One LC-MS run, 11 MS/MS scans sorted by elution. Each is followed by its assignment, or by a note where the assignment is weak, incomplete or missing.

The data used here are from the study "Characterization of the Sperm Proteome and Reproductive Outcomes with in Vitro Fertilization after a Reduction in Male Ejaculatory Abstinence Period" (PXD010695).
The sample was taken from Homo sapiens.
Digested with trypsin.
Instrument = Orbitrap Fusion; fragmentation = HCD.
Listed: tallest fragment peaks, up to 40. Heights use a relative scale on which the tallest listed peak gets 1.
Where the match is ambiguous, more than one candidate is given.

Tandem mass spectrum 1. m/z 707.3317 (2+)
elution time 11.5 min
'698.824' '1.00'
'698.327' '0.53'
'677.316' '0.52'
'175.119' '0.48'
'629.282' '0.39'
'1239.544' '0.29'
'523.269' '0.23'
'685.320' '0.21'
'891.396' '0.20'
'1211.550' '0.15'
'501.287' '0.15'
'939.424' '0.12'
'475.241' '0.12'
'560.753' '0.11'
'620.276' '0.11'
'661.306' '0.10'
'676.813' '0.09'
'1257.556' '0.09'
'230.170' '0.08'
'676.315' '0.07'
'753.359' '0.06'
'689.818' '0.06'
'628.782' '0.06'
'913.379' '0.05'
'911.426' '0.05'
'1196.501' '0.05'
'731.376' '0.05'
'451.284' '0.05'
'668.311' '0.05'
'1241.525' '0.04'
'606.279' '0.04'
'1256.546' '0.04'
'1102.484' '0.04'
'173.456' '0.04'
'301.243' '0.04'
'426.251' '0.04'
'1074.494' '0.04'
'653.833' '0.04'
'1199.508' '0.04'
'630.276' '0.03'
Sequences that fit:
1) (tmt)-VGDTEGEYHR with a sodium ion in place of a proton (+21.982 Da) (unlocalised), 90%
Assignments: y1 (175.119) | y3 (475.241) | y5 (661.306) | y7 (891.396) | b3 (523.269) | b5 (753.359) | b7 (939.424) | b8 (1102.484) | b9 (1239.544) | b9^2+ (620.276) | a1 (301.243) | a7 (911.426) | a8 (1074.494) | a9 (1211.550) | prec-H2O^2+ (698.327) | prec-NH3^2+ (698.824) | tag ion (230.170)

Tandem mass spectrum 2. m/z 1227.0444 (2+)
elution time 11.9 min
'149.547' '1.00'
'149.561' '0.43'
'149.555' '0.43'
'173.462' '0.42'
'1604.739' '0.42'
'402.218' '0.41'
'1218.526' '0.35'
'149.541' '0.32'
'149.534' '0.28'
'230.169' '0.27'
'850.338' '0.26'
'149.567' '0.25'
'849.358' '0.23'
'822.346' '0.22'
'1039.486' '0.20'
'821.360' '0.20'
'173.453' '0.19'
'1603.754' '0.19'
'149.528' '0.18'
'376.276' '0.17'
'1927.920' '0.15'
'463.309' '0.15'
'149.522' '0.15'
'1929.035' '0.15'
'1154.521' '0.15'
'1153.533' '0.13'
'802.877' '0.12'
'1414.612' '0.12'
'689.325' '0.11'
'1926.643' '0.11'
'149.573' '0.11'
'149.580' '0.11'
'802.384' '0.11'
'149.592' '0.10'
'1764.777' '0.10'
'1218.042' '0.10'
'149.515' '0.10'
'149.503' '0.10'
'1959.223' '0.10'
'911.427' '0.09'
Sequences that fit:
1) (tmt)-GNQC(cam)C(cam)PPQQN(deam)QC(cam)C(cam)QSK(tmt), 75%
Assignments: y1 (376.276) | y2 (463.309) | y5 (911.427) | y6 (1039.486) | y7 (1154.521) | y11 (1604.739) | y11^2+ (802.877) | y12 (1764.777) | b4 (689.325) | b5 (849.358) | b10 (1414.612) | a5 (821.360) | prec-H2O^2+ (1218.042) | prec-NH3^2+ (1218.526) | tag ion (230.169)

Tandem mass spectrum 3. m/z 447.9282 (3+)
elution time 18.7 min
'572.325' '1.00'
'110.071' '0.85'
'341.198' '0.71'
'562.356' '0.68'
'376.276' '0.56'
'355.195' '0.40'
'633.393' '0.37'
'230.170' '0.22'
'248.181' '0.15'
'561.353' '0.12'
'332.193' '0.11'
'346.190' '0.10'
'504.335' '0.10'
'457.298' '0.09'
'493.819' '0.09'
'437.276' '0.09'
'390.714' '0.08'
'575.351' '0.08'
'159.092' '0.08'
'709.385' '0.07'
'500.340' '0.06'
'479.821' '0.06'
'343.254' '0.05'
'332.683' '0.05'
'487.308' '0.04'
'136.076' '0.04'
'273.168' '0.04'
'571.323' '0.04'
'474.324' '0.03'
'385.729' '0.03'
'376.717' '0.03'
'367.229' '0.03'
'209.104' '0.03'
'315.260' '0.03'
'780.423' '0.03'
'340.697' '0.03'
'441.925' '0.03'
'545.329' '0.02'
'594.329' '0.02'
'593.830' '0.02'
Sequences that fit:
1) (tmt)-INN(deam)HAWK(tmt), 95%
Modified residues: a TMT 6/10/11-plex tag on the N-terminus, deamidation on N3 and a TMT 6/10/11-plex tag on K7 | Monoisotopic mass: 1340.7607 Da | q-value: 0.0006 | Order not fixed by the main ion series: none
Assignments: y1 (376.276) | y2 (562.356) | y3 (633.393) | y4^2+ (385.729) | b1 (343.254) | b2 (457.298) | b3 (572.325) | b4 (709.385) | b4^2+ (355.195) | b5 (780.423) | b5^2+ (390.714) | y2-NH3 (545.329) | y2-NH3^2+ (273.168) | b4-H2O^2+ (346.190) | a1 (315.260) | prec-H2O^3+ (441.925) | int HA (209.104) | immonium H (110.071) | immonium W (159.092) | tag ion (230.170)

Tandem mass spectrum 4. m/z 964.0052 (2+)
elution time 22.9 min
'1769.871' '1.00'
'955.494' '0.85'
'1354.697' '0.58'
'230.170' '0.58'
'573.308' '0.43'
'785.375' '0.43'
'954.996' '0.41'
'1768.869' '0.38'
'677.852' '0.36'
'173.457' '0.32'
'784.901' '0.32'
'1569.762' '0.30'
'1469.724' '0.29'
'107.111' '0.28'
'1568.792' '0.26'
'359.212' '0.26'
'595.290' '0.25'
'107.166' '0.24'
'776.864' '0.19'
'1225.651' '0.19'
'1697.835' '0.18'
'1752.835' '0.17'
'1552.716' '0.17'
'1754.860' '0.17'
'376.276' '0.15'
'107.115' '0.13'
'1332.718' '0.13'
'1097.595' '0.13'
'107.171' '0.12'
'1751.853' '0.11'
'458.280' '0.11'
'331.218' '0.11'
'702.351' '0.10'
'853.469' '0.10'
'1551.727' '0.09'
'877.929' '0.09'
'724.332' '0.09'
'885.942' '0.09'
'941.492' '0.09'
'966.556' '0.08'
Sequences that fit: unknown

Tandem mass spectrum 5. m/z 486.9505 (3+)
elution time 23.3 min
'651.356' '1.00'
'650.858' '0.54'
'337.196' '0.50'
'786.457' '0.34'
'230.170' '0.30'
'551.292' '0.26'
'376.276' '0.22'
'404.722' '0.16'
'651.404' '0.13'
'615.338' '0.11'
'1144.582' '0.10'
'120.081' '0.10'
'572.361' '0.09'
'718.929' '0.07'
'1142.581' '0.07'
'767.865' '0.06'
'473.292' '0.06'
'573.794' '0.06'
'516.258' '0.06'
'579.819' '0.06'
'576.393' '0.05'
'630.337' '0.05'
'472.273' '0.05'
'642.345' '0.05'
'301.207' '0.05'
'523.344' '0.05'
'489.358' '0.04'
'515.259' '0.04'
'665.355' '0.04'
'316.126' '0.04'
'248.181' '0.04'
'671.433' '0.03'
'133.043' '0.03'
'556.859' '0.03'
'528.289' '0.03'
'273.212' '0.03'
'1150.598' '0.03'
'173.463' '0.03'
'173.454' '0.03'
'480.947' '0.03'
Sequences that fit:
1) (tmt)-ATAVVDGAFK(tmt) + a sodium ion in place of a proton (+21.982 Da) (site open), 90%
Assignments: y1 (376.276) | y2 (523.344) | y4 (651.404) | y9^2+ (579.819) | b1 (301.207) | b3 (473.292) | b4 (572.361) | b5 (671.433) | a1 (273.212) | prec-H2O^3+ (480.947) | immonium F (120.081) | tag ion (230.170)

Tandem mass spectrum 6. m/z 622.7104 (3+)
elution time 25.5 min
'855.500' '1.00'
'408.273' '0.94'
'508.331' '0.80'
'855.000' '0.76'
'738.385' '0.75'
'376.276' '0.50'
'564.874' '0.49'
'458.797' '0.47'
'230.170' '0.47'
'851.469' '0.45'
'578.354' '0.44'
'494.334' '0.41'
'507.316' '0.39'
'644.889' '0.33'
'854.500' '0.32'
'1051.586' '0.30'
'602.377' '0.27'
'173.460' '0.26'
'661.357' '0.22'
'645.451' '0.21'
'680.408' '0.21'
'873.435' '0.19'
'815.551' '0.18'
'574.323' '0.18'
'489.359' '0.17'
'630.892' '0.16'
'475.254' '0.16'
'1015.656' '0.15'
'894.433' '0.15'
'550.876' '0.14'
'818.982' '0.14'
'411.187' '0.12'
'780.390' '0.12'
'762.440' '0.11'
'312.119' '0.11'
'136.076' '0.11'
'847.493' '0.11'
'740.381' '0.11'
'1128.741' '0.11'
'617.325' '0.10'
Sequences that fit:
1) (tmt)-LK(tmt)DTVIC(cam)AMK(tmt), 99%
Modified residues: a TMT 6/10/11-plex tag on the N-terminus, a TMT 6/10/11-plex tag on K2, carbamidomethylation on C7 and a TMT 6/10/11-plex tag on K10 | Monoisotopic mass: 1865.1087 Da | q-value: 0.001 | Peptide ends: one end was not made by the enzyme | Order not fixed by the main ion series: K2-D3
Assignments: y1 (376.276) | y2 (507.316) | y3 (578.354) | y4 (738.385) | y5 (851.469) | y7 (1051.586) | y9^2+ (762.440) | b3^2+ (408.273) | b4^2+ (458.797) | b5 (1015.656) | b5^2+ (508.331) | b6 (1128.741) | b6^2+ (564.874) | b7^2+ (644.889) | b8^2+ (680.408) | tag ion (230.170)

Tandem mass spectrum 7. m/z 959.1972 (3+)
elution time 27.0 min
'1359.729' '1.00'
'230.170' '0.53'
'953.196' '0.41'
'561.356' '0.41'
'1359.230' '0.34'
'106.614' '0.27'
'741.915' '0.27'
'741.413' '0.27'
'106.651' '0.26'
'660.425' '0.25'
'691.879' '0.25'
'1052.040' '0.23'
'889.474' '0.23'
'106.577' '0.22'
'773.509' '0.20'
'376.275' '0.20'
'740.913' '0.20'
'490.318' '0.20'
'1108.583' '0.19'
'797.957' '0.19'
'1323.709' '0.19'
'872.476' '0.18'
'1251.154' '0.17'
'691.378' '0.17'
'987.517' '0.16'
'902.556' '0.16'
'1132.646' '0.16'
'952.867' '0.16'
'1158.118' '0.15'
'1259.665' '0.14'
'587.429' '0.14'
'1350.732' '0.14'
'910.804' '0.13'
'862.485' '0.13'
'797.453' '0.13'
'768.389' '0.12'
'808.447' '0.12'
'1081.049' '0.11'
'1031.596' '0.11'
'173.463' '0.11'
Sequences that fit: none found

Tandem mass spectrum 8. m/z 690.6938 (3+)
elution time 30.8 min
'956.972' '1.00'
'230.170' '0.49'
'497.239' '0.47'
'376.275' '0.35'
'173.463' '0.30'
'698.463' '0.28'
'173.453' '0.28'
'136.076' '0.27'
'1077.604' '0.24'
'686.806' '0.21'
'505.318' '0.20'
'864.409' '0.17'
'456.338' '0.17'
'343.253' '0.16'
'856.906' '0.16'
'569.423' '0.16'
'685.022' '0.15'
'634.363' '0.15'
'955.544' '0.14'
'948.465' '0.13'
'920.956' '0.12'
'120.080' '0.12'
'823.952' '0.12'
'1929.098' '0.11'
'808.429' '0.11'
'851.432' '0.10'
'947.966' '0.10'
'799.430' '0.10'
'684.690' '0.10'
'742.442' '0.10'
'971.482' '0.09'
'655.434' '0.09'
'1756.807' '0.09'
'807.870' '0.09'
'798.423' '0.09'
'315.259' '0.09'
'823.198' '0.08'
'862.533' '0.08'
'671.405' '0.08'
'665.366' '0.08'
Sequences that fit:
1) (tmt)-LLLEYTDSSYEEK(tmt) with a sodium ion in place of a proton (+21.982 Da) (unlocalised), 90%
Assignments: y1 (376.275) | y2 (505.318) | y3 (634.363) | y6 (971.482) | y9^2+ (686.806) | y11^2+ (807.870) | y12^2+ (864.409) | b1 (343.253) | b2 (456.338) | b3 (569.423) | b4 (698.463) | a1 (315.259) | prec-H2O^3+ (684.690) | prec-NH3^3+ (685.022) | immonium Y (136.076) | tag ion (230.170)

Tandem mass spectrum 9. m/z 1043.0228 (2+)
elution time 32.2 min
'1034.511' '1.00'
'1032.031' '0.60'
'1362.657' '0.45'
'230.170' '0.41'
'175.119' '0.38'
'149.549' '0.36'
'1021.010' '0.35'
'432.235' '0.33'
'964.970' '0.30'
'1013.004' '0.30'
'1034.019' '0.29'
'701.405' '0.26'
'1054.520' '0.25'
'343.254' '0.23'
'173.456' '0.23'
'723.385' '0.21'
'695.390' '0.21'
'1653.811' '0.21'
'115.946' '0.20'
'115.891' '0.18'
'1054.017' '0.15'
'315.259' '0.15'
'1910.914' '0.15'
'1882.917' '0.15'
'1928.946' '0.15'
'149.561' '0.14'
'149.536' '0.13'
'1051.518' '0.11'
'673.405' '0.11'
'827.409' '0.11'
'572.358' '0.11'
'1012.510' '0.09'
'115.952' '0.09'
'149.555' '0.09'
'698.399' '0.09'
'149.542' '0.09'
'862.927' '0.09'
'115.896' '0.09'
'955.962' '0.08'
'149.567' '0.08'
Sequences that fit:
1) (tmt)-ITQEPQGLGYWEAWR and a sodium ion in place of a proton (+21.982 Da), position not fixed by the fragments, 40%
Assignments: y1 (175.119) | y3 (432.235) | y11 (1362.657) | b1 (343.254) | b3 (572.358) | b4 (723.385) | b12 (1653.811) | b14 (1910.914) | a1 (315.259) | a4 (695.390) | a14 (1882.917) | prec-H2O^2+ (1034.019) | prec-NH3^2+ (1034.511) | tag ion (230.170)

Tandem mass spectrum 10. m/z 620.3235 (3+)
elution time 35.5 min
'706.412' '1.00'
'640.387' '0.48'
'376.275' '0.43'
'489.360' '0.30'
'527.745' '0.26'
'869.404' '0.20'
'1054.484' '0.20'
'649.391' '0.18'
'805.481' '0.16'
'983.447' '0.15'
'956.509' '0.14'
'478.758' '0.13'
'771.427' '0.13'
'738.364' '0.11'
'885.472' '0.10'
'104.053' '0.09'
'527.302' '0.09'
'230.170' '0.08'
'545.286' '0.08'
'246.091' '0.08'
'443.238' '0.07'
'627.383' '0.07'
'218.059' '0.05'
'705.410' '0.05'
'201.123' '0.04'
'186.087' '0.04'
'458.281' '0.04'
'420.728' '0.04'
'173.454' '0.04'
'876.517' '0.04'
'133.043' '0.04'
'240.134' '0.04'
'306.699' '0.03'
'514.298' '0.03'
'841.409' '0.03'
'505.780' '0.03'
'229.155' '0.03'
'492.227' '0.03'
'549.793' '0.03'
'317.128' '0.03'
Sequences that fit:
1) (tmt)-IDS(ph)LMNAVGC(cam)LK(tmt), 99%
Modified residues: a TMT 6/10/11-plex tag on the N-terminus, phosphorylation on S3, carbamidomethylation on C10 and a TMT 6/10/11-plex tag on K12 | Monoisotopic mass: 1857.9499 Da | Order not fixed by the main ion series: I1-D2, S3-L4
Assignments: y1 (376.275) | y2 (489.360) | y3 (649.391) | y4 (706.412) | y5 (805.481) | y6 (876.517) | b2 (458.281) | b4 (738.364) | b5 (869.404) | b6 (983.447) | b7 (1054.484) | b3-H3PO4 (527.302) | b4-H3PO4 (640.387) | b5-H3PO4 (771.427) | b6-H3PO4 (885.472) | b7-H3PO4 (956.509) | a5 (841.409) | int NA (186.087) | int GC(cam) (218.059) | int MN (246.091) | int MNA (317.128) | immonium M (104.053) | immonium C(cam) (133.043) | tag ion (230.170)

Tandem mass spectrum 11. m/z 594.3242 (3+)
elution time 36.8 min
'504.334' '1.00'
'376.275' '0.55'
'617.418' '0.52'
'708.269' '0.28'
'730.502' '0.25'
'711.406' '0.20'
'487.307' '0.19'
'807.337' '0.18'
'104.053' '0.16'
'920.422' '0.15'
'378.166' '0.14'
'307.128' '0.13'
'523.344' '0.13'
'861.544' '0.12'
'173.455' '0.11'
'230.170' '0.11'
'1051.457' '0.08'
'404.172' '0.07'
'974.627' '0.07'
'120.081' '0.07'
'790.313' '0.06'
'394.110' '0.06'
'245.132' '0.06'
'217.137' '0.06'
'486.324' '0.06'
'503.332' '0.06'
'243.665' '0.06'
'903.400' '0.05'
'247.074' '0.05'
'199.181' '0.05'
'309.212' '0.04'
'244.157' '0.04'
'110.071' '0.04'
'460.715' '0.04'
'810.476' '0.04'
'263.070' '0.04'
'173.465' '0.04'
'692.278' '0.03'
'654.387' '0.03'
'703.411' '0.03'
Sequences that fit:
1) MDM(ox)SNIVLMLIQK(tmt), 65%
2) M(ox)DMSNIVLMLIQK(tmt), 35%
The peaks do not settle the modification site.
Assignments (best match): y1 (376.275) | y2 (504.334) | y3 (617.418) | y3^2+ (309.212) | y4 (730.502) | y5 (861.544) | y6 (974.627) | b2 (247.074) | b3 (394.110) | b6 (708.269) | b7 (807.337) | b8 (920.422) | b9 (1051.457) | y2-H2O (486.324) | y2-NH3 (487.307) | y2-NH3^2+ (244.157) | b7-NH3 (790.313) | b8-NH3 (903.400) | int LM-CO (217.137) | int LM (245.132) | int DM(ox) (263.070) | immonium M (104.053) | tag ion (230.170)